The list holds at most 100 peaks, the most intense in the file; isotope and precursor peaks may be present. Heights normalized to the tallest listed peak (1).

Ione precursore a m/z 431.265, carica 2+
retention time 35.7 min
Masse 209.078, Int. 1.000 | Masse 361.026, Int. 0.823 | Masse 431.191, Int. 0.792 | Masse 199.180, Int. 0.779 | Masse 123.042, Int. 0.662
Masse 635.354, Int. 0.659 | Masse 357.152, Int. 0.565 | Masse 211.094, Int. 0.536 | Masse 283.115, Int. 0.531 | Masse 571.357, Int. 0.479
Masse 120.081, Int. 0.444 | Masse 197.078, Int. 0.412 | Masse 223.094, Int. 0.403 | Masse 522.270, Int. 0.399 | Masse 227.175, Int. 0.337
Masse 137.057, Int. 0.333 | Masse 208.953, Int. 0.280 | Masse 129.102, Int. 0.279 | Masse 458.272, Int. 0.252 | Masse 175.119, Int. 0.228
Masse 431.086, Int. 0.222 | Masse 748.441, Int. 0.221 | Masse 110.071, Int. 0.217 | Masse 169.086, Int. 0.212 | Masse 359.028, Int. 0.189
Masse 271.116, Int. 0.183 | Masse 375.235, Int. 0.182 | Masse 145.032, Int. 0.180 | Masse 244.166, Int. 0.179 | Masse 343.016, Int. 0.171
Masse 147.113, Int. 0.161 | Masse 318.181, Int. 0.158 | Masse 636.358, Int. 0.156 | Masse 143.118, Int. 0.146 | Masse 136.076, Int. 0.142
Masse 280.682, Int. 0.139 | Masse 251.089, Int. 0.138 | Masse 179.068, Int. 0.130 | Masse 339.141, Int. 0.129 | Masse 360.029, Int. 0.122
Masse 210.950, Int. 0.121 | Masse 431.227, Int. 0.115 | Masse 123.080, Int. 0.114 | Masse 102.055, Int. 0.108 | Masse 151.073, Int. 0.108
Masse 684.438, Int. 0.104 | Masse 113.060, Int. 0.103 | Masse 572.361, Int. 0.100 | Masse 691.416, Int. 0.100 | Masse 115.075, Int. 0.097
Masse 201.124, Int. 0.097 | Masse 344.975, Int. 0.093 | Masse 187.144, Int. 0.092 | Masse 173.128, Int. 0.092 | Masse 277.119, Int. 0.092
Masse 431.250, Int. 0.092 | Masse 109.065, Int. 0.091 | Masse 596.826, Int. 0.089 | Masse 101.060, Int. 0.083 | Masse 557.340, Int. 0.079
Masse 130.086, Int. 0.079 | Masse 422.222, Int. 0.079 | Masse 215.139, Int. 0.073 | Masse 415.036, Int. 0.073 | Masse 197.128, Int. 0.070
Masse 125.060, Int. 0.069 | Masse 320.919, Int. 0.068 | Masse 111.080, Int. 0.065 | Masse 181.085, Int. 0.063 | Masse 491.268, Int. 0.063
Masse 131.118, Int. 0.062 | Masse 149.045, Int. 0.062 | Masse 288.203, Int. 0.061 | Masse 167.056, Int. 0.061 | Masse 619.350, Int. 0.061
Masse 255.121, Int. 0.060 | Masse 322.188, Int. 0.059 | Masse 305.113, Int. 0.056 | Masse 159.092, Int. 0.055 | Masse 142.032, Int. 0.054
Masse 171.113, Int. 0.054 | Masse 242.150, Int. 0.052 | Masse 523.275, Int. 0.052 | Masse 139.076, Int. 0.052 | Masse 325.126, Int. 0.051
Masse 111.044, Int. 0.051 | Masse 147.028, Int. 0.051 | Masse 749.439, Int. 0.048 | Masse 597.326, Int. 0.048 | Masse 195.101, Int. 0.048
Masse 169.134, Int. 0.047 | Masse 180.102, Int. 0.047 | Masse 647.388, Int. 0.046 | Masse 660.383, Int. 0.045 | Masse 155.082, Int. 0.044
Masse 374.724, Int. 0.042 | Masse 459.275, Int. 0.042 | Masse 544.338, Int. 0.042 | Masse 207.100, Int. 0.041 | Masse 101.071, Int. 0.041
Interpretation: LLIM[Oxidation]SLR, 98%
Modified residues: oxidation on M4 | Molecular formula: C38H72N10O10S | Bonds covered: 6 of 6 | Measured neutral mass: 860.515 Da | Residues the ladder does not order: none
Fragment annotation: 175.119 -> y1; 199.180 -> a2; 227.175 -> b2; 288.203 -> y2; 318.181 -> y5++; 374.724 -> y6++; 375.235 -> y3; 458.272 -> y4-CH4SO; 459.275 -> y4-CH4SO iso1; 522.270 -> y4; 523.275 -> y4 iso1; 571.357 -> y5-CH4SO; 572.361 -> y5-CH4SO iso1; 635.354 -> y5; 636.358 -> y5 iso1; 684.438 -> y6-CH4SO; 748.441 -> y6; 749.439 -> y6 iso1

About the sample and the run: Protease for the digest: trypsin. Note that the data were acquired on Orbitrap Exploris 480 with HCD fragmentation.